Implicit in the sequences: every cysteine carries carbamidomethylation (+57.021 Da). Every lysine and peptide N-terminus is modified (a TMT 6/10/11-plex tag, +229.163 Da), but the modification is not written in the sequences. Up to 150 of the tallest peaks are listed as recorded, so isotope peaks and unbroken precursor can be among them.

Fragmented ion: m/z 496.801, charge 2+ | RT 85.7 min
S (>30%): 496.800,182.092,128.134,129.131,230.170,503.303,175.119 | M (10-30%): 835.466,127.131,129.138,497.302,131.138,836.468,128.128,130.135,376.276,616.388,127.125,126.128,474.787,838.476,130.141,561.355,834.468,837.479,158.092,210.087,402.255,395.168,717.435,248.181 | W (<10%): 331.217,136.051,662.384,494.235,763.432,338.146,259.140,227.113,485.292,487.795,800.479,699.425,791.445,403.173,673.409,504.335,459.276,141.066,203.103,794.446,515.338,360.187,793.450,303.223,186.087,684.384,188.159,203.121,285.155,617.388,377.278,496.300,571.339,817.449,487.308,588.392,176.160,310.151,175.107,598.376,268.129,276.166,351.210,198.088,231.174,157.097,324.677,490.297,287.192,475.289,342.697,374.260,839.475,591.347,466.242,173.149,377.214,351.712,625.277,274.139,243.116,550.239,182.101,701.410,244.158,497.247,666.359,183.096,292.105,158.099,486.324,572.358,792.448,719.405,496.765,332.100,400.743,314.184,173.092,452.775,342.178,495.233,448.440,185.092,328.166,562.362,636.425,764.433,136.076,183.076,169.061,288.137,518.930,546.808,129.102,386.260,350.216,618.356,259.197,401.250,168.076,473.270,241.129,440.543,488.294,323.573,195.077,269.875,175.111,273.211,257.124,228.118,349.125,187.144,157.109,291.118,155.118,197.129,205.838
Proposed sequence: TATITTR
Estimated confidence: near certain, 99%
Mods: only the fixed ones; Molecular formula: C39[13C]4H78N11[15N]O14; Share of listed intensity explained: 57%; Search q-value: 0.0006; Precursor neutral mass: 991.587 Da
Peak annotations: 126.128 is reporter, 127.125 is reporter, 127.131 is reporter, 128.128 is reporter, 128.134 is reporter, 129.131 is reporter, 129.138 is reporter, 130.135 is reporter, 130.141 is reporter, 131.138 is reporter, 157.109 is y1-H2O, 158.092 is y1-NH3, 175.119 is y1, 230.170 is cleaved tag, 231.174 is cleaved tag M+1, 259.140 is y2-NH3, 276.166 is y2, 303.223 is a1, 331.217 is b1, 360.187 is y3-NH3, 374.260 is a2, 377.214 is y3, 402.255 is b2, 473.270 is y4-NH3, 485.292 is b3-H2O, 487.795 is p-H2O^2, 488.294 is p-H2O^2 M+1, 490.297 is y4, 496.800 is p^2, 497.302 is p^2 M+1, 503.303 is b3, 588.392 is a4, 591.347 is y5, 598.376 is b4-H2O, 616.388 is b4, 617.388 is b4 M+1, 662.384 is y6, 699.425 is b5-H2O, 717.435 is b5, 800.479 is b6-H2O

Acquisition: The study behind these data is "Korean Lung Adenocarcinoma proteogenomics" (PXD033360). Source organism: Homo sapiens. Experimental condition: material: lung tissue; clinical group: never-smoker lung adenocarcinoma without EGFR or ALK alteration; extract: tryptic peptides, high-pH reversed-phase fraction, global proteome; fraction: 15. Proteins were proteolysed with trypsin. The instrument was Q Exactive, and the fragmentation method was HCD.